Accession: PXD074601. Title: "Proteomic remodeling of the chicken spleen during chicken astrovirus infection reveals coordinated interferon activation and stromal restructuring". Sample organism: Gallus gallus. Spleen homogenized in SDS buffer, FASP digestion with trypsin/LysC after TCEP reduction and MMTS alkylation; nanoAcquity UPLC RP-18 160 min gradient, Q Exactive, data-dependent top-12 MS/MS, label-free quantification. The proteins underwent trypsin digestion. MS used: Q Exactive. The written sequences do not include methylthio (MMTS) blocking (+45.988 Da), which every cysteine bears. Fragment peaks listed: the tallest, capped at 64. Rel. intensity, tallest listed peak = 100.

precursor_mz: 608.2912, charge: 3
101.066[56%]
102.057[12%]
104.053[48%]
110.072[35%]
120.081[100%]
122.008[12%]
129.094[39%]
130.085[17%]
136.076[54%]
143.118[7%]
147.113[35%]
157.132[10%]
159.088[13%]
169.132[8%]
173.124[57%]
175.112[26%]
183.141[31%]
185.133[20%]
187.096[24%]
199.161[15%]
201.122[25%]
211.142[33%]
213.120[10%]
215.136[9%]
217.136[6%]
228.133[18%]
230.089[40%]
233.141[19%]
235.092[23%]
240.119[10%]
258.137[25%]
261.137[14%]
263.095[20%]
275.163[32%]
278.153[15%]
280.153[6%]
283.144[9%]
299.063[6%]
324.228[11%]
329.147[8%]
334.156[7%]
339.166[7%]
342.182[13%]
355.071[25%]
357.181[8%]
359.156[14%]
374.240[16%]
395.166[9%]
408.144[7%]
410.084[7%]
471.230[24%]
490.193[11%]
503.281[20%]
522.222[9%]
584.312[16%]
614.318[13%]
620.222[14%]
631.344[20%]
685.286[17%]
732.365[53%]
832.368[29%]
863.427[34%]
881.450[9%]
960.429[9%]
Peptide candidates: {"LPLMECVQMTQEVQK": "confident, 99%"}
PTMs: only the fixed ones | Formula: C76H131N19O24S4 | Calculated monoisotopic mass: 1821.8497 Da | Precursor mass error: +1.1 ppm | Matched intensity: 28% | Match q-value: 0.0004
Identified fragments:
- M immonium, 104.053
- y1, 147.113
- y7, 863.427
- b2, 211.142
- b7, 832.368
- internal PLME, 471.230
- y4, 503.281
- y5, 631.344
- y1-NH3, 130.085
- y3, 374.240
- b5, 584.312
- internal TQE, 359.156
- internal PLMEC, 620.222
- internal PLM, 342.182
- y5-NH3, 614.318
- internal MTQE, 490.193
- b3, 324.228
- b8, 960.429
- internal MEC, 410.084